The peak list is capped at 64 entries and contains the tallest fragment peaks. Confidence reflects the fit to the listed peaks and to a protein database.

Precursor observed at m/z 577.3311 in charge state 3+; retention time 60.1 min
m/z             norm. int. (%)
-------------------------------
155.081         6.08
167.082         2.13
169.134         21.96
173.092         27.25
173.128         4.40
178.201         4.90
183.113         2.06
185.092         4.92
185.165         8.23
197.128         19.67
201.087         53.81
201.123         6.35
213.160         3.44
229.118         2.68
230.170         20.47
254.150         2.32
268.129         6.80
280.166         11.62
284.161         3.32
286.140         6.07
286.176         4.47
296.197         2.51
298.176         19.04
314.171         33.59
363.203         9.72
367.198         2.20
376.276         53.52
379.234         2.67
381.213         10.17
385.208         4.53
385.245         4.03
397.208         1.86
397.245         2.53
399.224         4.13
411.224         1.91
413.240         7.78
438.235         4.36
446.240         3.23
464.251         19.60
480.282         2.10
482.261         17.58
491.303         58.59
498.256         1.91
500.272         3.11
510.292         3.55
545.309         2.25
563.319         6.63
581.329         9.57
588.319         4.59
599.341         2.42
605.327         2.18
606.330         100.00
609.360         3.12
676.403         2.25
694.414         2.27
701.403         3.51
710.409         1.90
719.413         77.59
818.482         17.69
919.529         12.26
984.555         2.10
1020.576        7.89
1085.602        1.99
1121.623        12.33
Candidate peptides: {"AEIVPVTTTVLDDK(+229.16)": "99%"}
Elemental formula: C74[13C]4H133N16[15N]O26 | Calculated monoisotopic mass: 1728.9712 Da | Precursor mass error: +0.1 ppm | Explained intensity: 81% | Bonds covered: 12 of 13 | Source protein: 3-ketoacyl-CoA thiolase A, peroxisomal (Acaa1a, Q921H8) | Residues: 221-234 | Protein's organism: Mus musculus | Neutral mass: 1728.971 Da | Stretches of unproven order: A1-E2
Fragment annotation:
| m/z | ion |
|---|---|
| 169.134 | internal VP-CO |
| 173.092 | a2 |
| 173.128 | internal VT-CO |
| 183.113 | internal VT-H2O |
| 185.165 | internal IV-CO |
| 197.128 | internal VP |
| 201.087 | b2 |
| 201.123 | internal VT |
| 213.160 | internal IV |
| 229.118 | internal LD |
| 230.170 | cleaved tag |
| 280.166 | internal PVT-H2O |
| 286.176 | a3 |
| 296.197 | internal VPV |
| 298.176 | internal PVT |
| 314.171 | b3 |
| 376.276 | y1 |
| 385.245 | a4 |
| 397.245 | internal VPVT |
| 399.224 | internal PVTT |
| 413.240 | b4 |
| 491.303 | y2 |
| 500.272 | internal PVTTT |
| 510.292 | b5 |
| 588.319 | y3-H2O |
| 599.341 | internal PVTTTV |
| 606.330 | y3 |
| 609.360 | b6 |
| 701.403 | y4-H2O |
| 710.409 | b7 |
| 719.413 | y4 |
| 818.482 | y5 |
| 919.529 | y6 |
| 1020.576 | y7 |
| 1121.623 | y8 |

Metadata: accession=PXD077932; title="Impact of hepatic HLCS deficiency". Organism(s): Mus musculus. Proteins were cut into peptides with trypsin. Instrument: Orbitrap Fusion Lumos; fragmentation: HCD.